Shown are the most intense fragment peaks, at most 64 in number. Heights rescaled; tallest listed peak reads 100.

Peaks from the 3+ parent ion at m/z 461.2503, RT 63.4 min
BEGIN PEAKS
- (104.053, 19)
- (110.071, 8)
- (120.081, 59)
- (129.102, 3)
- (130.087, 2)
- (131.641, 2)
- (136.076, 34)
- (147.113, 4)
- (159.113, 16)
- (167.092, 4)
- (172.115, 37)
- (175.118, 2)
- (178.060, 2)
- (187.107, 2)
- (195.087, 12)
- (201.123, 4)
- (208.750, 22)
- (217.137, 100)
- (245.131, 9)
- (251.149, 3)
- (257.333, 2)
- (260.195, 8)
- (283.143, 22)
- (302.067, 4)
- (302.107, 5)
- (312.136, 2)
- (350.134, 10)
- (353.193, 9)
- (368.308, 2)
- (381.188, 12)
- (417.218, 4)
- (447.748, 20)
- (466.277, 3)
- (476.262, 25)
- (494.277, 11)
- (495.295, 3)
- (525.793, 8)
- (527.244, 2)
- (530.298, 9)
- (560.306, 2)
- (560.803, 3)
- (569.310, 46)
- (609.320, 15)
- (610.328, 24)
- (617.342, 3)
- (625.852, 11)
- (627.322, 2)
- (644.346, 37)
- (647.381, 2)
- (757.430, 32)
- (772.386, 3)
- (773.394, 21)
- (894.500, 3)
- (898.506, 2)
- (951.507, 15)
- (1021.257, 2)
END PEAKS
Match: MISVGHINLQNR - 99%
Mass error: -0.4 ppm; Bond coverage: 10 of 11; Protein: Xaa-Pro dipeptidyl-peptidase (pepX, A0A3Q8CS18); Location: 723-734; Species: Liquorilactobacillus hordei; Order not fixed by the main ion series: Q10-N11
Assigned peaks: 104.05 -> immonium M | 110.07 -> immonium H | 159.11 -> internal SV-CO | 167.09 -> internal GH-CO | 175.12 -> y1 | 187.11 -> internal SV | 195.09 -> internal GH | 201.12 -> internal IS | 217.14 -> a2 | 245.13 -> b2 | 251.15 -> internal HI | 381.19 -> internal SVGH | 417.22 -> y3 | 447.75 -> y7 2+ | 476.26 -> y8 2+ | 525.79 -> y9 2+ | 530.30 -> y4 | 560.31 -> y10-H2O 2+ | 560.80 -> y10-NH3 2+ | 569.31 -> y10 2+ | 617.34 -> y11-NH3 2+ | 625.85 -> y11 2+ | 627.32 -> y5-NH3 | 644.35 -> y5 | 757.43 -> y6 | 894.50 -> y7 | 951.51 -> y8

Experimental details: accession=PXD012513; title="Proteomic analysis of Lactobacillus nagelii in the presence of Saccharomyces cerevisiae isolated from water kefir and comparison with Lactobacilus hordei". Experimental condition: organism: Liquorilactobacillus hordei; strain: TMW 1.1822; material: whole culture cells; treatment: none (single culture); time: 10 hour; medium: water kefir medium. Digestion protease: trypsin. Instrument: Q Exactive HF (fragmentation by HCD).